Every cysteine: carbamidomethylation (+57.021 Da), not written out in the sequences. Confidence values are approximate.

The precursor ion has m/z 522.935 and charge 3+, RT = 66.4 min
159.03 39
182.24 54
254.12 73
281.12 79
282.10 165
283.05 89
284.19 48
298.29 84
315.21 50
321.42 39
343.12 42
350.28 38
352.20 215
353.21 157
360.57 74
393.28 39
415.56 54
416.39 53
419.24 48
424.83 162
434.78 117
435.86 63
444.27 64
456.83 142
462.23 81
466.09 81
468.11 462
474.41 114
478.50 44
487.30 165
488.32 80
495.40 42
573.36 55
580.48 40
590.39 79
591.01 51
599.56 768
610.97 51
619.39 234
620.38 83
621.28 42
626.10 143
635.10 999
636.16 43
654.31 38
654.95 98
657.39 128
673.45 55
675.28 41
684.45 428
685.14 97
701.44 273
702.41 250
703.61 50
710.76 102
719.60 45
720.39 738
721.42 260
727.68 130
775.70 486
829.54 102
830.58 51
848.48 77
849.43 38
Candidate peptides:
  QAVAYWKTLRSDE, 99%
Theoretical neutral mass: 1565.7838 Da
Matched intensity: 49%
Backbone bonds with an ion: 7 of 12
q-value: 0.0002
Protein match: 3-isopropylmalate dehydratase (leu2, O14289)
Residues: 269-281
Species: Schizosaccharomyces pombe
Order taken from the database: Q1-A2, Y5-W6, L9-R10, S11-E13
Peak assignments:
ion	m/z
y3	350.28
y5	619.39
y6	720.39
y7	848.48
y9^2+	599.56
y10^2+	635.10
y11^2+	684.45
y11^3+	456.83
b3-H2O	281.12
b3-NH3	282.10
b12-H2O^2+ or b6-H2O	701.44
b12^2+ or y12-H2O^2+	710.76
imm. W	159.03
y5 iso1	620.38
y6 iso1	721.42
y7 iso1	849.43

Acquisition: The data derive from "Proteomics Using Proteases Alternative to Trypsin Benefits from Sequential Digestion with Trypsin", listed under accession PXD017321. The sample under study is from Schizosaccharomyces pombe OY26. Experimental condition: strain: oy26; material: whole cell lysate; extract: in-gel digest with GluC. Digest: Glu-C. Spectra were acquired by CID fragmentation; the instrument was LTQ Orbitrap Elite. Fragment masses are of low resolution, good to about 0.5 m/z.